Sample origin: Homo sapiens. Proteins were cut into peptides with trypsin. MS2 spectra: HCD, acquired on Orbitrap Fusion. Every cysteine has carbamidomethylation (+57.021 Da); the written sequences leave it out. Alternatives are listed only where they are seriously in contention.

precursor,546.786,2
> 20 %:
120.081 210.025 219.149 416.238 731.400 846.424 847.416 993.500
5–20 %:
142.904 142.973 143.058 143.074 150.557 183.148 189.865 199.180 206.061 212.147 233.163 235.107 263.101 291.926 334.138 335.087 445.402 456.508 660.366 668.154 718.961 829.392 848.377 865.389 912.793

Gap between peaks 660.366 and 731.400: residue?
For a gap of 71.034, the match is alanine (A), with residue mass 71.037.

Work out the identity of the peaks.
y3 +NFK(+8.01) = 416.238 | y5 +IM = 660.366 | y6 +A = 731.400 | y7 +D = 846.424 | y8 +F = 993.500 | y7-17 = 829.392 | a2 = 219.149 | int. FD-28 = 235.107 | int. FD = 263.101 | int. FDA = 334.138 | imm(F) = 120.081

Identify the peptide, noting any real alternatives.
VFDAIMNFK(+8.01)
Match confidence: very strong, 99%